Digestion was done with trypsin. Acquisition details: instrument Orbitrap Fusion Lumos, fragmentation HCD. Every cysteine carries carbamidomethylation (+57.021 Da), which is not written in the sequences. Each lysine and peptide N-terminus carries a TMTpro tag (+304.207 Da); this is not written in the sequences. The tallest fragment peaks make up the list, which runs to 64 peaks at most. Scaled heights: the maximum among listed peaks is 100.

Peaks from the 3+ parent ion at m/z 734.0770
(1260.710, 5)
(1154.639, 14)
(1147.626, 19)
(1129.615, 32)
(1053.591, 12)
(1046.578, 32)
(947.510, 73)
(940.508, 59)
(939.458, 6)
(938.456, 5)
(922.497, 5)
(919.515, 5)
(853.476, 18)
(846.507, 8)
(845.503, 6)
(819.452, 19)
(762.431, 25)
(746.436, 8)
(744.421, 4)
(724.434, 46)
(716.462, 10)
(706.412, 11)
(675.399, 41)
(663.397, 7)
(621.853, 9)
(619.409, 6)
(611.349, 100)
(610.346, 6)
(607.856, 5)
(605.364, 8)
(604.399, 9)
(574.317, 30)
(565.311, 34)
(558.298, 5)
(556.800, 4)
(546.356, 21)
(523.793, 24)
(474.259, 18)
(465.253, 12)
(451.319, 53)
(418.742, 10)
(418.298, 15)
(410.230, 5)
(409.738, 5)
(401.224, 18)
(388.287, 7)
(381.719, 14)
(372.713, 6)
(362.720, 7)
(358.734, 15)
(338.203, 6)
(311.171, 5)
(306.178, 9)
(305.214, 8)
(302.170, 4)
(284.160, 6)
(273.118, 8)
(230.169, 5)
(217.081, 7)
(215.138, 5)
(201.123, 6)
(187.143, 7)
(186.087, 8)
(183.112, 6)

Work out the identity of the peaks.
- 611.35: y(2)
- 947.51: b(6)
- 940.51: y(5)
- 451.32: y(1)
- 724.43: y(3)
- 675.40: b(3)
- 1129.62: b(8)-H2O
- 1046.58: b(7)
- 762.43: b(4)
- 546.36: b(2)
- 1147.63: b(8)
- 819.45: b(5)
- 853.48: y(4)
- 418.30: b(1)
- 1154.64: y(7)
- 1053.59: y(6)
- 306.18: y(2)^2
- 273.12: int(SGQ)
- 305.21: tag ion
- 186.09: int(GQ)
- 187.14: int(TI-CO)
- 217.08: int(ES)
- 362.72: y(3)^2
- 201.12: int(VT)
- 183.11: int(VT-H2O)
- 284.16: int(TIS-H2O)
- 215.14: int(TI)
- 919.52: a(6)
- 1260.71: b(9)
- 922.50: y(5)-H2O
- 744.42: b(4)-H2O
- 302.17: int(TIS)

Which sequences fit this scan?
LQESGQVTISELCK
Confidence in the match: 99%